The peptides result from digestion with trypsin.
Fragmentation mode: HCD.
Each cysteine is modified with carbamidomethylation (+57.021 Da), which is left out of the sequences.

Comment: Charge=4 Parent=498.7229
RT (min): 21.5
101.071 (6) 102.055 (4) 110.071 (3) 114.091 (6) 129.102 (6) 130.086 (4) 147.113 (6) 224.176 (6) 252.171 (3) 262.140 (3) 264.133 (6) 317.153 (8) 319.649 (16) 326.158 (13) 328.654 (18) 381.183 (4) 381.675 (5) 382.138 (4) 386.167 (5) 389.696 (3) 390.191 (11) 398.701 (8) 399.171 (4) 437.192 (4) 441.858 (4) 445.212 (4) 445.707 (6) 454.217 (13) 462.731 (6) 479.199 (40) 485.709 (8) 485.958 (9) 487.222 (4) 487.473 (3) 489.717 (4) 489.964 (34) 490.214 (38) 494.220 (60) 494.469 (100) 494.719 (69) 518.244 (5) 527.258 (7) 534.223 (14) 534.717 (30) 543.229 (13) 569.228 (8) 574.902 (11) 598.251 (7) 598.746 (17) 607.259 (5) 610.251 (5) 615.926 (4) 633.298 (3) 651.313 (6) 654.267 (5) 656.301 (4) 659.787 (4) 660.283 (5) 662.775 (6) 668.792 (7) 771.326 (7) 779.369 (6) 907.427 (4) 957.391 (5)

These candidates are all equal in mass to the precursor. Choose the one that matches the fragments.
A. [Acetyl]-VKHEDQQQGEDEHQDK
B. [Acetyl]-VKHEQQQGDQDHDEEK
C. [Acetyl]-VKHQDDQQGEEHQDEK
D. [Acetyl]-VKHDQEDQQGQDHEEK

[Acetyl]-VKHEDQQQGEDEHQDK, option A.

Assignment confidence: 0.99
Fragment ions: 494.469 = precursor-17^4+; 494.719 = precursor-17^4+ M+1; 494.220 = precursor-18^4+; 479.199 = y8^2+; 534.717 = y9-17^2+; 328.654 = y5^2+; 598.746 = y10-17^2+; 319.649 = y5-18^2+; 534.223 = y9-18^2+; 543.229 = y9^2+; 326.158 = b5^2+; 454.217 = b7^2+; 574.902 = y14^3+; 317.153 = b5-18^2+; 771.326 = y6; 527.258 = y4; 598.251 = y10-18^2+; 668.792 = b11^2+; 662.775 = y11-17^2+; 651.313 = b5; 129.102 = y1-18; 147.113 = y1; 101.071 = Q immonium; 114.091 = a1; 445.707 = b7-17^2+; 779.369 = b6; 264.133 = y4^2+; 386.167 = y6^2+; 660.283 = b11-17^2+; 607.259 = y10^2+; 381.675 = b6-17^2+; 957.391 = y8; 518.244 = b8^2+; 130.086 = y1-17; 659.787 = b11-18^2+; 445.212 = b7-18^2+; 615.926 = b15^3+; 102.055 = E immonium; 656.301 = y5; 382.138 = internal-HED; 907.427 = b7; 381.183 = b6-18^2+; 633.298 = b5-18; 252.171 = b2-18; 110.071 = H immonium; 262.140 = y2